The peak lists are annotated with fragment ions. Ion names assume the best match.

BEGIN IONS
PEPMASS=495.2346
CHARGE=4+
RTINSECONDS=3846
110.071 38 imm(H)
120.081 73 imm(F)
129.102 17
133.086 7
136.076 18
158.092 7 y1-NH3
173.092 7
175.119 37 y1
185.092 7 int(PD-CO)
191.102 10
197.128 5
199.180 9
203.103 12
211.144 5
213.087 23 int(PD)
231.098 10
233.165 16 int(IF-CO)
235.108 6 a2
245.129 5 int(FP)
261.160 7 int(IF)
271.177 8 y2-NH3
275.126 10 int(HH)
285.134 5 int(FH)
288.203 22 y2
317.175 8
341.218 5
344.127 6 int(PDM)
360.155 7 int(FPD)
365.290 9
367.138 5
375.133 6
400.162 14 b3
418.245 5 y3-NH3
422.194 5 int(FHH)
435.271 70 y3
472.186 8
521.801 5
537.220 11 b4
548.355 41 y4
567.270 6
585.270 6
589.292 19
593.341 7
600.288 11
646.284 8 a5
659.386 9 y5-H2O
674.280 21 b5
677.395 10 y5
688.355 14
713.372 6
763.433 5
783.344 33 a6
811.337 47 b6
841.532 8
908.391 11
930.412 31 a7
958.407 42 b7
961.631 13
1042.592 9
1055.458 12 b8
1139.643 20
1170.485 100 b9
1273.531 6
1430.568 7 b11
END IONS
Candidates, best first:
- DFHHHHFPDMEIFLR | 99%
Intensity explained: 72%
Bond coverage: 12 of 14
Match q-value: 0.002
Residues whose order the peaks leave open: D1-H3

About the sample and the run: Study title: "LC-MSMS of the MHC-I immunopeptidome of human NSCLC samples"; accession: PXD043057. Biological source: Homo sapiens. Conditions of this sample: material: lung tumor tissue; clinical group: non-small cell lung carcinoma; extract: MHC class I immunoprecipitation (W6/32), eluted peptides. The peptides under study were measured in the absence of a protease digestion step. Tandem mass spectra were obtained on orbitrap.